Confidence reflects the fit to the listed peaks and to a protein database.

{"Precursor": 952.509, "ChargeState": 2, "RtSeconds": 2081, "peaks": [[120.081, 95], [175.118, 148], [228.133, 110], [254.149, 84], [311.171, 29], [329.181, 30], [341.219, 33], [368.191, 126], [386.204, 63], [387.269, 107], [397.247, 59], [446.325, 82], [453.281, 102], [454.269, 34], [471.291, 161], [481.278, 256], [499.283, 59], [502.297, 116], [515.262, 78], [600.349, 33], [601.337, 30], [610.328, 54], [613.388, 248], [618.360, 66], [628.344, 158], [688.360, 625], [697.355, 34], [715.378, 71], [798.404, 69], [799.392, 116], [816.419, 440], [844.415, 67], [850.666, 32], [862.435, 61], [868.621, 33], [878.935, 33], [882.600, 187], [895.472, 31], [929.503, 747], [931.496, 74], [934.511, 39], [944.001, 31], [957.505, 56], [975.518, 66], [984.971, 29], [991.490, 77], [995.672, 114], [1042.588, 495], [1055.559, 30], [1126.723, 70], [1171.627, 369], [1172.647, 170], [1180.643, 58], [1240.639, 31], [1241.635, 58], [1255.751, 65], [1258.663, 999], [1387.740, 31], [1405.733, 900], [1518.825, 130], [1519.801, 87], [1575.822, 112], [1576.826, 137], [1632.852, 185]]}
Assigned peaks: 175.118 = y(1)+, 387.269 = y(3)+, 502.297 = y(4)+, 688.360 = y(6)+, 816.419 = y(7)+, 929.503 = y(8)+, 1042.588 = y(9)+, 1171.627 = y(10)+, 1258.663 = y(11)+, 1405.733 = y(12)+, 1518.825 = y(13)+, 1575.822 = y(14)+, 1632.852 = y(15)+, 329.181 = b(4)+, 386.204 = b(5)+, 499.283 = b(6)+, 862.435 = b(9)+, 975.518 = b(10)+, 798.404 = y(7)-H2O+, 799.392 = y(7)-NH3+, 1240.639 = y(11)-H2O+, 1241.635 = y(11)-NH3+, 254.149 = b(3)-H2O+, 311.171 = b(4)-H2O+, 368.191 = b(5)-H2O+, 481.278 = b(6)-H2O+, 628.344 = b(7)-H2O+, 715.378 = b(8)-H2O+, 844.415 = b(9)-H2O+, 957.505 = b(10)-H2O+, 471.291 = a(6)+, 944.001 = p-NH3++, 228.133 = int. LGG, 341.219 = int. LGGL, 120.081 = imm(F), 1576.826 = y(14)+ isotope
Leading candidate: GTLGGLFSQ[+0.9840]ILQGEDIVR
P(correct): 99%
Modifications: deamidation on Q9 | Matched intensity: 79% | Bond coverage: 13 of 17 | Protein: Apoptosis inhibitor 5 (API5, Q9BZZ5) | Protein positions: 131-148 | Species: Homo sapiens | Order not fixed by the main ion series: G1-L3, G13-E14, I16-V17

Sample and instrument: The sample derives from Homo sapiens. The digest was prepared with trypsin. Note that fragmentation was by HCD.